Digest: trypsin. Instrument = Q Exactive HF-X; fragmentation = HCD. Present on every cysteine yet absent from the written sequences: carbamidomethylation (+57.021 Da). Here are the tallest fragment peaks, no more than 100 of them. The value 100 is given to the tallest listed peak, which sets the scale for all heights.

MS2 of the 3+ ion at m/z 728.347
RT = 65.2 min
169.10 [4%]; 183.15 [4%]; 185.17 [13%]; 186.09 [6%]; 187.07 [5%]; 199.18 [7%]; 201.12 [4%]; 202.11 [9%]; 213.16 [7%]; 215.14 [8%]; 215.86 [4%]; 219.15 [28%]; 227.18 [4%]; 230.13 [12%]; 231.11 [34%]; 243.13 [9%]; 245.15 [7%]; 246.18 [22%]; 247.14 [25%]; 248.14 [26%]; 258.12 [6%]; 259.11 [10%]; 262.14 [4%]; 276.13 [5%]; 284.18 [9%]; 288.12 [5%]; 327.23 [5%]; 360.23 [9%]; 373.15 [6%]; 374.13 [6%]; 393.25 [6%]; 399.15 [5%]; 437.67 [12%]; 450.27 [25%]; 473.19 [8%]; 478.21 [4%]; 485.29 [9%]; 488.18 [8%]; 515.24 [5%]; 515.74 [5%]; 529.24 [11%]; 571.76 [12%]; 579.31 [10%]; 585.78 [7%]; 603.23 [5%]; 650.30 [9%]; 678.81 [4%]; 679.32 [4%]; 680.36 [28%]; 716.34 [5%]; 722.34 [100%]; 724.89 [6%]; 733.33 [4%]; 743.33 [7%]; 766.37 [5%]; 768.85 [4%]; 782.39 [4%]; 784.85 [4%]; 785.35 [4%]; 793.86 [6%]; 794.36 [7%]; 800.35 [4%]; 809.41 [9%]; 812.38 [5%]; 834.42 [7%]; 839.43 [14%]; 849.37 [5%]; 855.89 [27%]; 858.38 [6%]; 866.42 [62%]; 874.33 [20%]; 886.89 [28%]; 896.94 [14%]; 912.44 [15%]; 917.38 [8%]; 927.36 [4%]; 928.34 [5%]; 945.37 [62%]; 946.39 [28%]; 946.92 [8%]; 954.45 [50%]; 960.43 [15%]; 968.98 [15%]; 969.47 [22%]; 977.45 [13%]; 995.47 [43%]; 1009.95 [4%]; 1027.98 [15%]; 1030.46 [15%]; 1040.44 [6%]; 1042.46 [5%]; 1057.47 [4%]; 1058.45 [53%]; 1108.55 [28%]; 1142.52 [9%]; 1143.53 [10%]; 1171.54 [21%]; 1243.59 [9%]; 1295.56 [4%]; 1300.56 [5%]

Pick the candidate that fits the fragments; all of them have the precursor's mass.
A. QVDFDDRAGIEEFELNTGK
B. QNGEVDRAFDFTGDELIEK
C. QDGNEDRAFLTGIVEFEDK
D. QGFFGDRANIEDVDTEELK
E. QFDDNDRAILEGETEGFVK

It's E: QFDDNDRAILEGETEGFVK. Matching b and y ions: 1 for A, 2 for B, 4 for C, 2 for D and 15 for E.

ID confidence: 99%
Assigned peaks: 722.34 precursor-H2O^3 | 866.42 y8 | 945.37 b8-NH3 | 1058.45 b9-NH3 | 954.45 y17^2 | 995.47 y9 | 680.36 y6 | 1108.55 y10 | 886.89 b16-H2O^2 | 219.15 internal-FV-CO | 248.14 a2 | 450.27 y4 | 247.14 internal-FV | 246.18 y2 | 1171.54 b10-NH3 | 874.33 b7-NH3 | 1027.98 y18^2 | 960.43 b17-H2O^2 | 839.43 y15^2 | 896.94 y16^2 | 977.45 y9-H2O | 437.67 b7-NH3^2 | 529.24 b9-H2O^2 | 579.31 y5 | 259.11 b2-NH3 | 809.41 y7 | 650.30 b11-H2O^2 | 243.13 internal-LE | 488.18 b4-H2O | 215.14 internal-LE-CO | 473.19 b8-NH3^2 | 585.78 b10-H2O^2 | 794.36 b14-NH3^2 | 199.18 internal-IL-CO | 743.33 b13-H2O^2 | 724.89 y13^2 | 858.38 b15-H2O^2 | 258.12 b2-H2O | 374.13 b3-NH3 | 373.15 b3-H2O | 793.86 b14-H2O^2 | 393.25 y3 | 288.12 internal-GET | 187.07 internal-EG | 276.13 b2 | 227.18 internal-IL | 1057.47 b9-H2O | 678.81 b12-H2O^2